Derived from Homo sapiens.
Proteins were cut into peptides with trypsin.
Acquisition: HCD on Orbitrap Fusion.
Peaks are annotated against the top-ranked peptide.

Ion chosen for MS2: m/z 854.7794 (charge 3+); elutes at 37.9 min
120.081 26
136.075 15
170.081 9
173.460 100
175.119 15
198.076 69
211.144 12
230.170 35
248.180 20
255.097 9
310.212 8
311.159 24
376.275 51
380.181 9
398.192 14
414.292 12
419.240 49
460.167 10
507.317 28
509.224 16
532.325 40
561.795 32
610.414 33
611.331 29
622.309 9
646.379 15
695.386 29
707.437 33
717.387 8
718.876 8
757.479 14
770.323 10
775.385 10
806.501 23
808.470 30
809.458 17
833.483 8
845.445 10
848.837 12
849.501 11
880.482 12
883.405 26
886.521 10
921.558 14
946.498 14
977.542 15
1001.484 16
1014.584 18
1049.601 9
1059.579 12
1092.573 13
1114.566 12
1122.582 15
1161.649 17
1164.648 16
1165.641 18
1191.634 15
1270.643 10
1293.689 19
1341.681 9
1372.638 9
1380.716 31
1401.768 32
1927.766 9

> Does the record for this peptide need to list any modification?
Yes, list a TMT 6/10/11-plex tag on the N-terminus, oxidation on M3 and a TMT 6/10/11-plex tag on K19.

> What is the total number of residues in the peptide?
The peptide has 19 residues.

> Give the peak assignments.
* 136.075 = Y immonium
* 230.170 = cleaved tag
* 376.275 = y1
* 507.317 = y2
* 646.379 = b4
* 707.437 = y4
* 806.501 = y5
* 880.482 = b6
* 1122.582 = b8
* 1270.643 = y9
* 1341.681 = y10

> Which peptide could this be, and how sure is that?
[TMT6plex]-GLM[Oxidation]VYANQVASDMMVSLMK[TMT6plex] (prob. 99%)

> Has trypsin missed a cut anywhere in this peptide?
Zero missed sites.